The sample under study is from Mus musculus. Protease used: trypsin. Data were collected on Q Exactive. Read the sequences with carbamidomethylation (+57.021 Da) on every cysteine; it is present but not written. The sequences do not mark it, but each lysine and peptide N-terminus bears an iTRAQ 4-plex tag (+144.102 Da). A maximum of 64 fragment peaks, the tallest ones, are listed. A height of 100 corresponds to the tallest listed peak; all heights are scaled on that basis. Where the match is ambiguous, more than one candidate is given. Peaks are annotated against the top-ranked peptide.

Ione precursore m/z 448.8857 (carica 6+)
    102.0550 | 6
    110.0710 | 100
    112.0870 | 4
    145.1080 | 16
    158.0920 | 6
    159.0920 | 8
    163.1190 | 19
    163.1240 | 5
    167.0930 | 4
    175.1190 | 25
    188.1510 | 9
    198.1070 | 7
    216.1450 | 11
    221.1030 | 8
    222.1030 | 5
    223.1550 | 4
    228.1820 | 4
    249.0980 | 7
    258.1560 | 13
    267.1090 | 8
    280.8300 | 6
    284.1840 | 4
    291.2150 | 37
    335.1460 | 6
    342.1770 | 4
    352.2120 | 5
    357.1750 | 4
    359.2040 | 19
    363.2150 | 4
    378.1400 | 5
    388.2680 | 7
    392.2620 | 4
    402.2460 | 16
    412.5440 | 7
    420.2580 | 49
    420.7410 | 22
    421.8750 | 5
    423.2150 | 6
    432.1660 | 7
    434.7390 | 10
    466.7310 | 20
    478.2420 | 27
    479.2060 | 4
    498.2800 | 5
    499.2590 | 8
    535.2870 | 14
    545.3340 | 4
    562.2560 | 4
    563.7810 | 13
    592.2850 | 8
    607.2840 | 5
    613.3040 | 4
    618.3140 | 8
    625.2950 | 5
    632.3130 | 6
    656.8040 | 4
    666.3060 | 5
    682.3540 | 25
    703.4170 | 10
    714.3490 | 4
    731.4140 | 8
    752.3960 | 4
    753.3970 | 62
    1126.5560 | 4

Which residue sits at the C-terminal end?
R = arginine.

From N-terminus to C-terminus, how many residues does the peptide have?
It has 21 residues.

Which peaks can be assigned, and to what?
Imm-E	102.0550
Imm-H	110.0710
Imm-R-NH3	112.0870
whole tag	145.1080
y1-NH3+	158.0920
Imm-W	159.0920
y1+	175.1190
y4++	258.1560
y3-NH3+	342.1770
y9+++	357.1750
y3+	359.2040
b8+++	421.8750
y7++	423.2150
b5++	434.7390
y8++	466.7310
y4-NH3+	498.2800
b6++	499.2590
b3+	545.3340
b7++	563.7810
y11++	592.2850
y5-NH3+	613.3040
b8++	632.3130
y12++	656.8040
a4+	703.4170
y6-NH3+	714.3490
b4+	731.4140
b7+	1126.5560

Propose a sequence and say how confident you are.
RPFWHEEHIEGGHSNTDRPSR
Probability: 99%
Lower-ranked matches: none found

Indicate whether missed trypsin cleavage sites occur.
None.

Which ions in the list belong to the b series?
b3, b4, b5, b6, b7 and b8.

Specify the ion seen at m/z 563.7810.
m/z 563.7810 is b7++: the first 7 residues (RPFWHEE), charge 2+.